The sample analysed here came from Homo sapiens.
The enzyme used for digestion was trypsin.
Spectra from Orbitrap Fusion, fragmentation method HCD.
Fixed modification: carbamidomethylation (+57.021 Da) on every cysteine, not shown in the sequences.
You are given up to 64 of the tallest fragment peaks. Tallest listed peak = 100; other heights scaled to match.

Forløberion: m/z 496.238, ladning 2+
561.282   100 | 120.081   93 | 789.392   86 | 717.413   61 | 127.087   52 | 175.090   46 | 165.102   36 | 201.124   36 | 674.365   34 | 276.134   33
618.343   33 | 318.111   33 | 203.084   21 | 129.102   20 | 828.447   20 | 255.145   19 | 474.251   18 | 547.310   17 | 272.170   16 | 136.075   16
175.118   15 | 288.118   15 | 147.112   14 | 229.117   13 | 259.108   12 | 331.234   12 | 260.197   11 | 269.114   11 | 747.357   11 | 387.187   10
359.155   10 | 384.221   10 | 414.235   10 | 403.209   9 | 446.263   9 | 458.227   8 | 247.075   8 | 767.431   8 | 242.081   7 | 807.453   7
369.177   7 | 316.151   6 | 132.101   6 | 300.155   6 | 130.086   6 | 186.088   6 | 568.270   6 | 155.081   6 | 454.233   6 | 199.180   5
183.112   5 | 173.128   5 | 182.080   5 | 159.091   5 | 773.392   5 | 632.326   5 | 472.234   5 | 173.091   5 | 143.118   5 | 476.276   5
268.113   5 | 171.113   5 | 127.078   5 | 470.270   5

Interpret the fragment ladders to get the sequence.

Since the precursor at m/z 496.238 has charge 2+, its neutral mass is 990.461 Da.

y ions, from the C-terminus, starting at water plus a proton (19.018):
y1 175.118: +156.100 = R
y2 272.170: +97.052 = P
y3 403.209: +131.039 = M
y4 474.251: +71.042 = A
y5 561.282: +87.031 = S
y6 674.365: +113.083 = L/I
y7 789.392: +115.027 = D
The whole peptide (MH+) lies 202.08 above the last y ion, matching a gap, perhaps A + M, or D + S, or T + T

b-ion ladder, read starting at the N-terminus, from a single proton (1.007):
b2 203.084: +202.077 = a gap, perhaps A + M, or D + S, or T + T
b3 318.111: +115.027 = D

Together the steps give (202.077 Da)DLSAMPR, with each open stretch written as its mass. Mass does not tell L from I, so L stands for either.

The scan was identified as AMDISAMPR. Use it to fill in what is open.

The gap of 202.077 is AM, calculated 202.078.
Its calculated mass is 990.463 Da, and the precursor gives 990.461.

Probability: 0.99
Assignments: 175.090: a2; 175.118: y1; 203.084: b2; 229.117: y4-NH3++; 255.145: y2-NH3; 272.170: y2; 316.151: int. DIS; 318.111: b3; 387.187: int. DISA; 403.209: y3; 474.251: y4; 561.282: y5; 674.365: y6; 789.392: y7
Apparently also in the isolation window: FQVATDALK [z=2] - 147.112: y1; 260.197: y2; 276.134: b2; 331.234: y3; 446.263: y4; 547.310: y5; 618.343: y6; 717.413: y7